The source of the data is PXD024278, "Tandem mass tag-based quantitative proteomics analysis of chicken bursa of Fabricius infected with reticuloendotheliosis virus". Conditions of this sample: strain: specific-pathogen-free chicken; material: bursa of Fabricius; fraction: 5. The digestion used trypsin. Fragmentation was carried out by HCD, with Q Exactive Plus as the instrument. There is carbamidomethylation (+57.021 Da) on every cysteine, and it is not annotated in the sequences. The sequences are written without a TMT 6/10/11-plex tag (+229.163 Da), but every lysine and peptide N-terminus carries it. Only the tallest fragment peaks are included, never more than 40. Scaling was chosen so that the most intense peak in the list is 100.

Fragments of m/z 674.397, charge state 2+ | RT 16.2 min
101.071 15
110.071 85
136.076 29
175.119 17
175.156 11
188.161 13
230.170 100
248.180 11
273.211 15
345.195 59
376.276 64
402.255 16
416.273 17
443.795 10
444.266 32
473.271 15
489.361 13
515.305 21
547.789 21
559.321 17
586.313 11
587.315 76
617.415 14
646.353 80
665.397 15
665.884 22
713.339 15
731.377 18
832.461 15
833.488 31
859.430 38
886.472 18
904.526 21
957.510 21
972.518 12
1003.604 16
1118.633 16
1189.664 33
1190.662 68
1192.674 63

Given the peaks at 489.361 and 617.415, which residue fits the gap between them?
The residue matching the gap of 128.054 is glutamine (Q), residue mass 128.059.

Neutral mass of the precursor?
Using (m/z − 1.00728) × 2, the mass is 1346.779 Da.

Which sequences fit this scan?
1. DVASEQLK [confident]

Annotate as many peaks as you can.
tag ion (230.170); y1 (376.276); b1 (345.195); b6 (859.430); b2 (444.266); y5 (833.488); prec-NH3++ (665.884); b3 (515.305); y6 (904.526); b5 (731.377); a2 (416.273); y7 (1003.604); imm(Q) (101.071); prec-H2O++ (665.397); y3 (617.415); y2 (489.361); b7 (972.518)

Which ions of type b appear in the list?
b1, b2, b3, b5, b6 and b7.